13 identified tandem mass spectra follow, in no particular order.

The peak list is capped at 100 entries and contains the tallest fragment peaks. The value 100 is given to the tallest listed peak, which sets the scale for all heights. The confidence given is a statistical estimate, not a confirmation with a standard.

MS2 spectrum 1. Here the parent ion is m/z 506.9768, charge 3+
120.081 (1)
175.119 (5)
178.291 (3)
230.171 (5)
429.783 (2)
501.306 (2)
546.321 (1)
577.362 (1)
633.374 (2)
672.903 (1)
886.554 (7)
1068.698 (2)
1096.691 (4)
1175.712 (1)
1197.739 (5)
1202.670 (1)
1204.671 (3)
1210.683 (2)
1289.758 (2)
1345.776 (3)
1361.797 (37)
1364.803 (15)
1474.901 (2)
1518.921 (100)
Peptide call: [TMT6plex]-NQGK[TMT6plex]PLTFR (prob. 0.90)
Chemical formula: C63[13C]8H117N17[15N]2O17
Measured neutral mass: 1517.909 Da
Residues whose order the peaks leave open: Q2-K4, P5-L6
Marked peaks: 120.081 -> immonium F; 175.119 -> y1; 230.171 -> tag ion; 501.306 -> prec-NH3^3; 633.374 -> y5; 672.903 -> b8^2; 886.554 -> b4; 1068.698 -> a6; 1096.691 -> b6; 1175.712 -> y8; 1197.739 -> b7; 1518.921 -> prec

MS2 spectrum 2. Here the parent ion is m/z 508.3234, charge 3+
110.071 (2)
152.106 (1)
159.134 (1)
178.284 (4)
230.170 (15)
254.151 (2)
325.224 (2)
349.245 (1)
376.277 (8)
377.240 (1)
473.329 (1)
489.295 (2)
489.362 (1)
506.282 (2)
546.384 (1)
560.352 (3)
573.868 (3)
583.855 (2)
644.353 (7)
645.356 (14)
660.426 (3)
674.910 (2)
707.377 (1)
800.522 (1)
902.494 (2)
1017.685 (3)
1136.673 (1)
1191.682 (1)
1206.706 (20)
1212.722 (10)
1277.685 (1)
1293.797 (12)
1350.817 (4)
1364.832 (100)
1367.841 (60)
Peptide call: [TMT6plex]-FEK[TMT6plex]NGIK[TMT6plex] (prob. 0.90)
Chemical formula: C62[13C]12H122N13[15N]3O17
Measured neutral mass: 1521.948 Da
Residues whose order the peaks leave open: none
Marked peaks: 230.170 -> tag ion; 349.245 -> a1; 376.277 -> y1; 377.240 -> b1; 489.295 -> b4^2; 489.362 -> y2; 506.282 -> b2; 546.384 -> y3; 573.868 -> y6^2; 660.426 -> y4; 1017.685 -> y5

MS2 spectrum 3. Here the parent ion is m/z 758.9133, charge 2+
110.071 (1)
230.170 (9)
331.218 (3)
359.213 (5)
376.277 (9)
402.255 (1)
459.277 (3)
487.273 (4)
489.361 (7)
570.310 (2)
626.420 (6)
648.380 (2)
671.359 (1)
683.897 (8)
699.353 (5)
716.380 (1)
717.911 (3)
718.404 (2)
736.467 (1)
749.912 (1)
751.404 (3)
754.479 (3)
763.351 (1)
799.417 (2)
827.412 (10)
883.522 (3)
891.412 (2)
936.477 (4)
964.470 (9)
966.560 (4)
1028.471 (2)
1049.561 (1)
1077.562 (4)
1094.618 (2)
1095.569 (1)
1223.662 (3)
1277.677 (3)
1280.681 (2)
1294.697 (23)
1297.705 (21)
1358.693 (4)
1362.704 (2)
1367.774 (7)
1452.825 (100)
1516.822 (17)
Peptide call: [TMT6plex]-EQM[Oxidation]EQHLK[TMT6plex] (prob. 0.99)
Chemical formula: C59[13C]8H111N15[15N]2O20S
Measured neutral mass: 1515.812 Da
Residues whose order the peaks leave open: none
Marked peaks: 110.071 -> immonium H; 230.170 -> tag ion; 331.218 -> a1; 359.213 -> b1; 376.277 -> y1; 459.277 -> a2; 487.273 -> b2; 489.361 -> y2; 570.310 -> b3-CH4SO; 626.420 -> y3; 699.353 -> b4-CH4SO; 736.467 -> y4-H2O; 749.912 -> prec-H2O^2; 754.479 -> y4; 763.351 -> b4; 827.412 -> b5-CH4SO; 883.522 -> y5; 891.412 -> b5; 964.470 -> b6-CH4SO; 966.560 -> y6-CH4SO; 1028.471 -> b6; 1077.562 -> b7-CH4SO; 1094.618 -> y7-CH4SO; 1516.822 -> prec

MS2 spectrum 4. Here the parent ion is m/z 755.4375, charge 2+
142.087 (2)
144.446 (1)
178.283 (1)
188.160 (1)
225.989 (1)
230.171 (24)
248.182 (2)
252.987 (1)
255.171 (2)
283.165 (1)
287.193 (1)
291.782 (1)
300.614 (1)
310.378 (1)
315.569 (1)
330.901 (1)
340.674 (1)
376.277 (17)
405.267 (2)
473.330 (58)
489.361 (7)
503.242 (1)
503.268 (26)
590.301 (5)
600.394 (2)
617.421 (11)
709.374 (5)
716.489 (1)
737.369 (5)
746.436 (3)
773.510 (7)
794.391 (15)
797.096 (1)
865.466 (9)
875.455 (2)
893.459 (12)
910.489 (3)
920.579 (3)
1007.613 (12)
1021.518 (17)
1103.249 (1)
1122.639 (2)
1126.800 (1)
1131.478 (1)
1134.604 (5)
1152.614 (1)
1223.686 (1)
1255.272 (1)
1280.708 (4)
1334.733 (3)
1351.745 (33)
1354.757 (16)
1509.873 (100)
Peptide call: [TMT6plex]-GTDSFGVQIK[TMT6plex] (prob. 0.99)
Chemical formula: C62[13C]8H114N14[15N]2O20
Measured neutral mass: 1508.860 Da
Residues whose order the peaks leave open: none
Marked peaks: 230.171 -> tag ion; 287.193 -> b1; 376.277 -> y1; 489.361 -> y2; 503.268 -> b3; 590.301 -> b4; 600.394 -> y3-NH3; 617.421 -> y3; 709.374 -> a5; 716.489 -> y4; 737.369 -> b5; 746.436 -> prec-H2O^2; 773.510 -> y5; 794.391 -> b6; 865.466 -> a7; 875.455 -> b7-H2O; 893.459 -> b7; 920.579 -> y6; 1007.613 -> y7; 1021.518 -> b8; 1122.639 -> y8; 1134.604 -> b9; 1223.686 -> y9; 1509.873 -> prec

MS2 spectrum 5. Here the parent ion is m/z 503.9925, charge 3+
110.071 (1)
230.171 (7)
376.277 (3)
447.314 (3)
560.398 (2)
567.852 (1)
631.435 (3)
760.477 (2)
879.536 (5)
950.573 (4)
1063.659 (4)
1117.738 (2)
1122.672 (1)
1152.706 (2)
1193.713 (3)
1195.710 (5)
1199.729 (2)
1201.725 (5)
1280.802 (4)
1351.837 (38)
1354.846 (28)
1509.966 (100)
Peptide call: [TMT6plex]-YK[TMT6plex]EALAK[TMT6plex] (prob. 0.90)
Chemical formula: C62[13C]12H123N12[15N]3O17
Measured neutral mass: 1508.956 Da
Residues whose order the peaks leave open: none
Marked peaks: 230.171 -> tag ion; 376.277 -> y1; 447.314 -> y2; 560.398 -> y3; 567.852 -> b6^2; 631.435 -> y4; 760.477 -> y5; 879.536 -> b3; 950.573 -> b4; 1063.659 -> b5; 1117.738 -> y6; 1509.966 -> prec

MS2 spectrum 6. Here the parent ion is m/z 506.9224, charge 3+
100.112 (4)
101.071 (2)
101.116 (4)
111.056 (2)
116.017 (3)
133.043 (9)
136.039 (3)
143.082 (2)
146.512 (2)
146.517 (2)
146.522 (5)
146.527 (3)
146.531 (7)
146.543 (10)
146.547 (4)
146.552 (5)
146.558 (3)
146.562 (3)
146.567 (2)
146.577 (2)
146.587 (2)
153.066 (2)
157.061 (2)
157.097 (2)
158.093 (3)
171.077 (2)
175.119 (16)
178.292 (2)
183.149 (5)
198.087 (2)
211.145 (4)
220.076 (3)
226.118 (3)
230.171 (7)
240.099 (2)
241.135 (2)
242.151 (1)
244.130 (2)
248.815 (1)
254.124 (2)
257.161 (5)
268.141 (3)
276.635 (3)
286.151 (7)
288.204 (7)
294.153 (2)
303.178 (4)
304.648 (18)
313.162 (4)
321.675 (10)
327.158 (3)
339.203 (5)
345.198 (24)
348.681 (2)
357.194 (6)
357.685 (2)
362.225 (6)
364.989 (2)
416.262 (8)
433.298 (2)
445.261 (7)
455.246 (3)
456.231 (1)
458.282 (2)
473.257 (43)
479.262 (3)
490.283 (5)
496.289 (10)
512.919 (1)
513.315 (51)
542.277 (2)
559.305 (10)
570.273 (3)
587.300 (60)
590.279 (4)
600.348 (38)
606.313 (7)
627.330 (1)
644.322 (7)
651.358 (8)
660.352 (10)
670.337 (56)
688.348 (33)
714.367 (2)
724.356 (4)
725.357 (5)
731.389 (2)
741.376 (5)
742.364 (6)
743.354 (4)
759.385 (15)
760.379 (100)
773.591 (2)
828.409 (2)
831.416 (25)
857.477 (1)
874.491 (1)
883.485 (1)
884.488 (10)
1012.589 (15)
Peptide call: [TMT6plex]-DQNTAC[Carbamidomethyl]SPLQR (prob. 0.99)
Chemical formula: C58[13C]4H104N19[15N]O22S
Measured neutral mass: 1517.745 Da
Residues whose order the peaks leave open: none
Marked peaks: 101.071 -> immonium Q; 133.043 -> immonium C(cam); 158.093 -> y1-NH3; 175.119 -> y1; 183.149 -> PL-CO internal; 211.145 -> PL internal; 230.171 -> tag ion; 242.151 -> LQ internal; 257.161 -> y4^2; 286.151 -> y2-NH3; 303.178 -> y2; 339.203 -> PLQ internal; 345.198 -> b1; 416.262 -> y3; 445.261 -> a2; 455.246 -> b2-H2O; 456.231 -> b2-NH3; 473.257 -> b2; 496.289 -> y4-NH3; 513.315 -> y4; 559.305 -> a3; 570.273 -> b3-NH3; 587.300 -> b3; 600.348 -> y5; 660.352 -> a4; 670.337 -> b4-H2O; 688.348 -> b4; 731.389 -> a5; 741.376 -> b5-H2O; 742.364 -> b5-NH3; 743.354 -> y6-NH3; 759.385 -> b5; 760.379 -> y6; 831.416 -> y7

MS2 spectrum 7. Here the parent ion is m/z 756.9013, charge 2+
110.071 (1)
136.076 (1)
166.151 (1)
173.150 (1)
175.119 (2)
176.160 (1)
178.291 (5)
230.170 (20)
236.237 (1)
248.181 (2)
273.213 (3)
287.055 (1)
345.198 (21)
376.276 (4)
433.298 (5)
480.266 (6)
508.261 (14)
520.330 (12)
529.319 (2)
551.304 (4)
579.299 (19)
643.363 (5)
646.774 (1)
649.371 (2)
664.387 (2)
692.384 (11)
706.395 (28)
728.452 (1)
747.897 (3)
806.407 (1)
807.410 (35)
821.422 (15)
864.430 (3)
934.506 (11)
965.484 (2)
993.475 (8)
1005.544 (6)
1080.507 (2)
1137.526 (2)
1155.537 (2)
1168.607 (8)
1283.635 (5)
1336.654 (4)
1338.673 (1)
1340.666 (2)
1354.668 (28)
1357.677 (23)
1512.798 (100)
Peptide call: [TMT6plex]-DYALDGESGK[TMT6plex] (prob. 0.99)
Chemical formula: C60[13C]8H107N13[15N]2O23
Measured neutral mass: 1511.788 Da
Residues whose order the peaks leave open: none
Marked peaks: 136.076 -> immonium Y; 230.170 -> tag ion; 345.198 -> b1; 376.276 -> y1; 433.298 -> y2; 480.266 -> a2; 508.261 -> b2; 520.330 -> y3; 551.304 -> a3; 579.299 -> b3; 649.371 -> y4; 664.387 -> a4; 692.384 -> b4; 706.395 -> y5; 747.897 -> prec-H2O^2; 807.410 -> b5; 821.422 -> y6; 864.430 -> b6; 934.506 -> y7; 965.484 -> a7; 993.475 -> b7; 1005.544 -> y8; 1080.507 -> b8; 1137.526 -> b9; 1168.607 -> y9; 1512.798 -> prec

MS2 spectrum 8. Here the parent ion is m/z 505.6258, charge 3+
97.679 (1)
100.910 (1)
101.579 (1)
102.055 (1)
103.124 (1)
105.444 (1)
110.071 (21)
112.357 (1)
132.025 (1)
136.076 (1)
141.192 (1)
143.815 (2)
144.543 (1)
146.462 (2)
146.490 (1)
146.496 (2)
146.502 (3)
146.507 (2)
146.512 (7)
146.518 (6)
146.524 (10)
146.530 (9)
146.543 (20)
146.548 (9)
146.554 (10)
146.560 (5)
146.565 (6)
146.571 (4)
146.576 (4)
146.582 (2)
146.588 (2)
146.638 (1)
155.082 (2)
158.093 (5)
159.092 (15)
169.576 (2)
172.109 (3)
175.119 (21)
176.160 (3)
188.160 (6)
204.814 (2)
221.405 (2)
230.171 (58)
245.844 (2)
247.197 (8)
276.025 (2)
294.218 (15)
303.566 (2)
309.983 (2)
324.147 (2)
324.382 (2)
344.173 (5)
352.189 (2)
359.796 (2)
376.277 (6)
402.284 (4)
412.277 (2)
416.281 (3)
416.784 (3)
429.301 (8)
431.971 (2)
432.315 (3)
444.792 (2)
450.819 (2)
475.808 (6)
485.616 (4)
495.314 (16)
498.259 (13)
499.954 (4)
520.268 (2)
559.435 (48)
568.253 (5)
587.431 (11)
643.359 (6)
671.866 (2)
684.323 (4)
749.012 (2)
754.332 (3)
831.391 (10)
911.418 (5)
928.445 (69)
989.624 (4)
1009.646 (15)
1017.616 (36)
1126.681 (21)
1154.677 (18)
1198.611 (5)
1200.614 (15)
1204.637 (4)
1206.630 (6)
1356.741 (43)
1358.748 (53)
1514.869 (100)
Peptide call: [TMT6plex]-K[TMT6plex]PFGEHWR (prob. 0.99)
Chemical formula: C66[13C]8H109N17[15N]2O15
Measured neutral mass: 1513.856 Da
Residues whose order the peaks leave open: none
Marked peaks: 102.055 -> immonium E; 110.071 -> immonium H; 158.093 -> y1-NH3; 159.092 -> immonium W; 175.119 -> y1; 230.171 -> tag ion; 294.218 -> b1^2; 344.173 -> y2-NH3; 416.281 -> b3^2; 416.784 -> b3^2 iso1; 444.792 -> b4^2; 498.259 -> y3; 499.954 -> prec-NH3^3; 559.435 -> a1; 568.253 -> PFGEH internal; 587.431 -> b1; 684.323 -> y5; 754.332 -> PFGEHW internal; 831.391 -> y6; 911.418 -> y7-NH3; 928.445 -> y7; 989.624 -> a5; 1017.616 -> b5; 1126.681 -> a6; 1154.677 -> b6; 1514.869 -> prec

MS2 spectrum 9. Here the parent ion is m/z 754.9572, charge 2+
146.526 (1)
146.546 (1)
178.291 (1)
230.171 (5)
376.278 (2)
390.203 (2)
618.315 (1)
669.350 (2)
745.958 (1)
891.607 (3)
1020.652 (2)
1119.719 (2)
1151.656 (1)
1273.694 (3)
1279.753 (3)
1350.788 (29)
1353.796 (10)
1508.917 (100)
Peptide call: [TMT6plex]-C[Carbamidomethyl]VESAK[TMT6plex]K[TMT6plex] (prob. 0.90)
Chemical formula: C57[13C]12H120N13[15N]3O18S
Measured neutral mass: 1507.900 Da
Residues whose order the peaks leave open: S4-K6
Marked peaks: 230.171 -> tag ion; 376.278 -> y1; 390.203 -> b1; 618.315 -> b3; 745.958 -> prec-H2O^2; 891.607 -> y4; 1020.652 -> y5; 1119.719 -> y6; 1508.917 -> prec

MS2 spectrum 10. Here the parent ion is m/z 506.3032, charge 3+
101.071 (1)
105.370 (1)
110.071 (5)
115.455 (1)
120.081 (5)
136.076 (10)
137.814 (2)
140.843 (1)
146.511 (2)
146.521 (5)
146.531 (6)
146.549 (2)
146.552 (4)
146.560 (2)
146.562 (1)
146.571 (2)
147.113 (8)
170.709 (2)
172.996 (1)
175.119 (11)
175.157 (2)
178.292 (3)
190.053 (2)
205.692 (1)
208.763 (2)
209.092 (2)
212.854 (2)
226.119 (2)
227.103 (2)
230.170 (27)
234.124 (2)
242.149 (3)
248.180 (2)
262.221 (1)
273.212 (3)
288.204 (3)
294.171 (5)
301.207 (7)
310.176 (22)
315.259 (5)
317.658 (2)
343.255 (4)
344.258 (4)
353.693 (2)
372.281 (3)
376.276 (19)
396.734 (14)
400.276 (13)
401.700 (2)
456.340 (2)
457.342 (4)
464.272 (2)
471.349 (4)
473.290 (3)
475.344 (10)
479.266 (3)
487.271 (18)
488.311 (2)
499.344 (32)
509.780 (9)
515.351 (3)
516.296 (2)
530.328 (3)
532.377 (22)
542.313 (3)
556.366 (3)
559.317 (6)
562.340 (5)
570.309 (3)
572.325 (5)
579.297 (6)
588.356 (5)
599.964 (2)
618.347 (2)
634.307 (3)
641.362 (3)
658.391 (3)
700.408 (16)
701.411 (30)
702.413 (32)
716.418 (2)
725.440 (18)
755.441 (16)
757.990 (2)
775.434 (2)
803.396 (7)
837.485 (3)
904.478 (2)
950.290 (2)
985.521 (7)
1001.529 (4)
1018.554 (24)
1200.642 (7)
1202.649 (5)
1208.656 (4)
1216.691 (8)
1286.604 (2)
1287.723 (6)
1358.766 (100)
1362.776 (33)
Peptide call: [TMT6plex]-AVVPEMEK[TMT6plex]R (prob. 0.99)
Chemical formula: C61[13C]8H119N15[15N]2O18S
Measured neutral mass: 1515.888 Da
Residues whose order the peaks leave open: P4-E5, M6-E7
Marked peaks: 175.119 -> y1; 230.170 -> tag ion; 273.212 -> a1; 301.207 -> b1; 372.281 -> a2; 396.734 -> y4^2; 400.276 -> b2; 471.349 -> a3; 499.344 -> b3; 509.780 -> y6^2; 515.351 -> y2-NH3; 532.377 -> y2; 559.317 -> y7^2; 618.347 -> MEK[TMT6plex] internal; 725.440 -> b5; 775.434 -> y4-NH3; 904.478 -> y5-NH3; 985.521 -> b7; 1001.529 -> y6-NH3; 1018.554 -> y6; 1216.691 -> y8

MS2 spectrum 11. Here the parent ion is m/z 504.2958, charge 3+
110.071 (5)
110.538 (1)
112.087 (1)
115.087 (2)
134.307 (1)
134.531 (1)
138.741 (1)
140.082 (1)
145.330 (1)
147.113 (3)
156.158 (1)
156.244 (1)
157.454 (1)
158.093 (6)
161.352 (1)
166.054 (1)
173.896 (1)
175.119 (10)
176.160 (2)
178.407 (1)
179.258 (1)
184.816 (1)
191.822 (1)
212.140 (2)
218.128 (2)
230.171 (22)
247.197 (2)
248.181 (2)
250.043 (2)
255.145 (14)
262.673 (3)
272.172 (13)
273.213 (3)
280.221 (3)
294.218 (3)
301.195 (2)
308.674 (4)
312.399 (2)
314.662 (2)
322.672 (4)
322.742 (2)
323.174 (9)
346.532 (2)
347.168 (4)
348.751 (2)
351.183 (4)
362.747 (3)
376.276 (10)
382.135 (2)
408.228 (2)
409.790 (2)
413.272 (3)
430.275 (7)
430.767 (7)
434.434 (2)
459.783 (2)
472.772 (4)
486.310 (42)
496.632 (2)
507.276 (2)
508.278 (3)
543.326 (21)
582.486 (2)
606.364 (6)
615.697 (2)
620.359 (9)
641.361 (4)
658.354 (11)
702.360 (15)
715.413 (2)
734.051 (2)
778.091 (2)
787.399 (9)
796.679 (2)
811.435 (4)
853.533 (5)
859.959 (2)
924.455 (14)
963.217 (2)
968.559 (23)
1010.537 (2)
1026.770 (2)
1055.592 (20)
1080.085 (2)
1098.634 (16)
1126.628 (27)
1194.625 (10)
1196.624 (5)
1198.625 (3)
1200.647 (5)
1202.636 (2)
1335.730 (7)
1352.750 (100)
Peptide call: [TMT6plex]-K[TMT6plex]HEDSAIPR (prob. 0.99)
Chemical formula: C60[13C]8H113N17[15N]2O19
Measured neutral mass: 1509.866 Da
Residues whose order the peaks leave open: none
Marked peaks: 110.071 -> immonium H; 112.087 -> immonium R-NH3; 158.093 -> y1-NH3; 175.119 -> y1; 230.171 -> tag ion; 255.145 -> y2-NH3; 272.172 -> y2; 294.218 -> b1^2; 362.747 -> b2^2; 382.135 -> HED internal; 543.326 -> y5; 620.359 -> b7^2; 658.354 -> y6; 787.399 -> y7; 853.533 -> b3; 924.455 -> y8; 968.559 -> b4; 1055.592 -> b5; 1098.634 -> a6; 1126.628 -> b6

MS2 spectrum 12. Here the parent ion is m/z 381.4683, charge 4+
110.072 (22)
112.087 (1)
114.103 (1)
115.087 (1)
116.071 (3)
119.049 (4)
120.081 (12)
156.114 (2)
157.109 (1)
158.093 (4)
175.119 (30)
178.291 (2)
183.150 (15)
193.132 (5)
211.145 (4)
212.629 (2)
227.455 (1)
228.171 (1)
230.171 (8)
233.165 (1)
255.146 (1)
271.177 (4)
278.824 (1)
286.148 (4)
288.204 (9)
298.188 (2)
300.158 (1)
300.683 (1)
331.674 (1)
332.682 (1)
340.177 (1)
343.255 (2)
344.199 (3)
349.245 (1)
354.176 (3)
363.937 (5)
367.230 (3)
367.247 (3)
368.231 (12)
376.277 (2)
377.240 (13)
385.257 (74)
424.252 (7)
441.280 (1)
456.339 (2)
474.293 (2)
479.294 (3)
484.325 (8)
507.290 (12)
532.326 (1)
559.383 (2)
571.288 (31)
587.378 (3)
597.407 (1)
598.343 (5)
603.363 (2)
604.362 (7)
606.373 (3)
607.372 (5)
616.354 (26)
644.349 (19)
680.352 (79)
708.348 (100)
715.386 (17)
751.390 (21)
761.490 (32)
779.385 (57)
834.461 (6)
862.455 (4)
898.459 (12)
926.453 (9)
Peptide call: [TMT6plex]-HGM[Oxidation]HAFIVPIR (prob. 0.99)
Chemical formula: C67[13C]4H112N19[15N]O15S
Measured neutral mass: 1521.844 Da
Residues whose order the peaks leave open: none
Marked peaks: 110.072 -> immonium H; 112.087 -> immonium R-NH3; 120.081 -> immonium F; 157.109 -> y1-H2O; 158.093 -> y1-NH3; 175.119 -> y1; 183.150 -> PI-CO internal; 193.132 -> y3^2; 211.145 -> PI internal; 212.629 -> b2^2; 230.171 -> tag ion; 271.177 -> y2-NH3; 286.148 -> b3^2; 288.204 -> y2; 367.230 -> b1; 367.247 -> y3-H2O; 368.231 -> y3-NH3; 385.257 -> y3; 424.252 -> b2; 484.325 -> y4; 507.290 -> b3-CH4SO; 571.288 -> b3; 597.407 -> y5; 644.349 -> b4-CH4SO; 680.352 -> a4; 708.348 -> b4; 715.386 -> b5-CH4SO; 751.390 -> a5; 779.385 -> b5; 862.455 -> b6-CH4SO; 898.459 -> a6; 926.453 -> b6

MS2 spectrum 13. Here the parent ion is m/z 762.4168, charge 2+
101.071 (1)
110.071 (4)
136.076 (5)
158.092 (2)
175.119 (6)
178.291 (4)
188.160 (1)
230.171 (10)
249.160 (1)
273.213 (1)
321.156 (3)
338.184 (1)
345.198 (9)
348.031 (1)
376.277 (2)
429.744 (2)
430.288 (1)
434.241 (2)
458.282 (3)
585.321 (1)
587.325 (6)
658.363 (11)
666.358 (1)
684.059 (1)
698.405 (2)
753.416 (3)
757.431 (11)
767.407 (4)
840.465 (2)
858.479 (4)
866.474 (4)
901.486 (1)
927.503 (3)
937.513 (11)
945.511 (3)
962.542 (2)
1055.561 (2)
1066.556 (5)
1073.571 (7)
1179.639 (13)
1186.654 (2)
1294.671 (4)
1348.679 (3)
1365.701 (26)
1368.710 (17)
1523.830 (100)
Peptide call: [TMT6plex]-DLEAVTSQLYR (prob. 0.99)
Chemical formula: C64[13C]4H111N16[15N]O22
Measured neutral mass: 1522.819 Da
Residues whose order the peaks leave open: none
Marked peaks: 101.071 -> immonium Q; 136.076 -> immonium Y; 158.092 -> y1-NH3; 175.119 -> y1; 230.171 -> tag ion; 321.156 -> y2-NH3; 338.184 -> y2; 345.198 -> b1; 430.288 -> a2; 434.241 -> y3-NH3; 458.282 -> b2; 587.325 -> b3; 658.363 -> b4; 666.358 -> y5; 753.416 -> prec-H2O^2; 757.431 -> b5; 767.407 -> y6; 840.465 -> b6-H2O; 858.479 -> b6; 866.474 -> y7; 927.503 -> b7-H2O; 937.513 -> y8; 945.511 -> b7; 1055.561 -> b8-H2O; 1066.556 -> y9; 1073.571 -> b8; 1179.639 -> y10; 1186.654 -> b9; 1523.830 -> prec

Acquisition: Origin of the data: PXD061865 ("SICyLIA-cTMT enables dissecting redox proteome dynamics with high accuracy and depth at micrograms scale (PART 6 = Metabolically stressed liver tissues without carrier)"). Taxonomy: Mus musculus. Liver lysed in SDS buffer with light IAA; reversible oxidations reduced with DTT and alkylated with heavy IAA; TCA precipitation, Lys-C/trypsin digestion, TMT labelling, high-pH reverse-phase fractionation, nano-LC-MS/MS on Orbitrap Fusion Lumos; MaxQuant. Recorded for this sample: strain: C57BL/6J background; material: liver; tmt channels: wild type and ob/ob mouse livers. Enzyme: trypsin. MS/MS acquired on Orbitrap Fusion Lumos. Multiply charged fragments may be listed at their singly charged m/z, since the data were charge-deconvoluted.